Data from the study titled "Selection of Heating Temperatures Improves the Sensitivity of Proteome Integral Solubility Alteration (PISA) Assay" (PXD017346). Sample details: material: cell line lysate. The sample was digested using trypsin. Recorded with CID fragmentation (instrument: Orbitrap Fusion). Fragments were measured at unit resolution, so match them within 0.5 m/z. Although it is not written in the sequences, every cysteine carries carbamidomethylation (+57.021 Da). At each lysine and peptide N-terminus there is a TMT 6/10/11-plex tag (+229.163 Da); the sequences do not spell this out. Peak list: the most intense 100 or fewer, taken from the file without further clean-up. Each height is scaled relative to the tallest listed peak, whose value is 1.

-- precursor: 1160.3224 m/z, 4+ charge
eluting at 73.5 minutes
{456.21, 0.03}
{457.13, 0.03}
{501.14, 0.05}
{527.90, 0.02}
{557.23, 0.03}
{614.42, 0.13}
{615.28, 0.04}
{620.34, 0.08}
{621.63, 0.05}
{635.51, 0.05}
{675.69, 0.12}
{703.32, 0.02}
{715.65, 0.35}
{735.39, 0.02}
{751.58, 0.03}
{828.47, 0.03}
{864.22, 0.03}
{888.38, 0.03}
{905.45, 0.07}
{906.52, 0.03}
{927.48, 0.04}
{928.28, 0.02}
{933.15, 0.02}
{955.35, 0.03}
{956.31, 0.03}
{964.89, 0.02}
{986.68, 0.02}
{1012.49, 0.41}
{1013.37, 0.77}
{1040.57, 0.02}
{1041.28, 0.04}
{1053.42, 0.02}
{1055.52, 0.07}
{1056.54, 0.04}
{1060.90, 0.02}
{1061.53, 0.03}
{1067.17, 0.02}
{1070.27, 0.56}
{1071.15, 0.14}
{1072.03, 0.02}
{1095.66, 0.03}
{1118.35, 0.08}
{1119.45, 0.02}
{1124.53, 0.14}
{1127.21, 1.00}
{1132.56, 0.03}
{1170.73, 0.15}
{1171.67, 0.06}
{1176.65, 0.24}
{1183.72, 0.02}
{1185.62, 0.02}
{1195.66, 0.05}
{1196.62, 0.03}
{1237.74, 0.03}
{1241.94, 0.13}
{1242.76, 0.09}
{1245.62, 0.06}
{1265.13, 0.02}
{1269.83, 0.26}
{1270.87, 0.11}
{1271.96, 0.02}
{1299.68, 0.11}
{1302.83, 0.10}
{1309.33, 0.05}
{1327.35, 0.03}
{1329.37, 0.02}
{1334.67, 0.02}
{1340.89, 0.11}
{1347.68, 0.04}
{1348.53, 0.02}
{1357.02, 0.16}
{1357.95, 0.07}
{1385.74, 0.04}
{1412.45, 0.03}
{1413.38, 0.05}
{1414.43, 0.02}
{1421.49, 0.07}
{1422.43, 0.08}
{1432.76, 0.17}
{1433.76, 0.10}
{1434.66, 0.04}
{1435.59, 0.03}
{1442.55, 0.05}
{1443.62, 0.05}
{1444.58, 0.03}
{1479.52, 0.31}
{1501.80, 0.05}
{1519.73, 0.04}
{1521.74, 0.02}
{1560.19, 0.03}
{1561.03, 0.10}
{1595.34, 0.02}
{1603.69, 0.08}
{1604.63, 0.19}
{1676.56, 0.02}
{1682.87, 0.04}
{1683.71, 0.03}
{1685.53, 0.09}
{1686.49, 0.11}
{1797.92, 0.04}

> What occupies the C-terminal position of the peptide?
Residue: lysine (K).

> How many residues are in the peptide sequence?
It has 38 residues.

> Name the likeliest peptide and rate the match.
LGTITPDGADVYSYDEDDMVLDPSLAEHLSHFGIDMLK (confidence 99%)

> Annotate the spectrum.
b4	614.42
b4 isotope	615.28
b5	715.65
y4	735.39
b7	927.48
y16++	1012.49
b10	1170.73
y20++ or b21-H2O++	1241.94
b11	1269.83
b11 isotope	1270.87
y22++ or b23++	1357.02
y23++	1421.49
b12	1432.76
b12 isotope	1433.76
y26++	1603.69
b14	1682.87
b14 isotope	1683.71
y27++	1685.53
b15	1797.92

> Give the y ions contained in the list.
y4, y16, y23, y26 and y27.

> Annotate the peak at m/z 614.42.
The peak at m/z 614.42 is b4: the first 4 residues (LGTI), charge 1+.

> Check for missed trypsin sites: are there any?
Count: 0.